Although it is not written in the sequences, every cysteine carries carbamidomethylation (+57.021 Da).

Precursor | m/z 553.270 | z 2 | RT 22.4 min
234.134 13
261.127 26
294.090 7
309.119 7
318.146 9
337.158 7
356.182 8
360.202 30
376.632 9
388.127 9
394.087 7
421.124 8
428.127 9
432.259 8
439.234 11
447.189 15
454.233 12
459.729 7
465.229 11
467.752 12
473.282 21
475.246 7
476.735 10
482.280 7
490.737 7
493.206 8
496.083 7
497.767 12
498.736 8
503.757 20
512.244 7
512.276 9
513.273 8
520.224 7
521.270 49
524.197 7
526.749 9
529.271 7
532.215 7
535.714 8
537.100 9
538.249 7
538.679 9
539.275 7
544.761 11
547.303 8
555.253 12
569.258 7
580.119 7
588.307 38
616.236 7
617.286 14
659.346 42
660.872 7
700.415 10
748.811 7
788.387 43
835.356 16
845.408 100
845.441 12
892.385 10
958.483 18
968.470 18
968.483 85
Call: M(ox)LGEADIGQR
How sure: 99%
Elemental formula: C44H76N14O17S
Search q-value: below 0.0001
From protein: ABC-type transporter, permease component (CCNA_02172, A0A0H3C964)
Position in protein: 218-227
Neutral mass: 1104.525 Da
Marked peaks: b_2 (261.127), b_3 (318.146), y_3 (360.202), b_4 (447.189), y_4 (473.282), p-CH4SO²⁺ (521.270), p-NH3²⁺ (544.761), b_6-CH4SO (569.258), y_5 (588.307), y_6 (659.346), y_7 (788.387), y_8 (845.408), y_9 (958.483)

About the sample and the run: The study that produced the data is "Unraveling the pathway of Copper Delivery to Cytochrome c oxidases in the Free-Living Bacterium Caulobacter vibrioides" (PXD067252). Source organism: Caulobacter vibrioides NA1000. Recorded for this sample: strain: NA1000; material: whole cells. Cleaved with trypsin. Measurements were performed with timsTOF Pro as the instrument.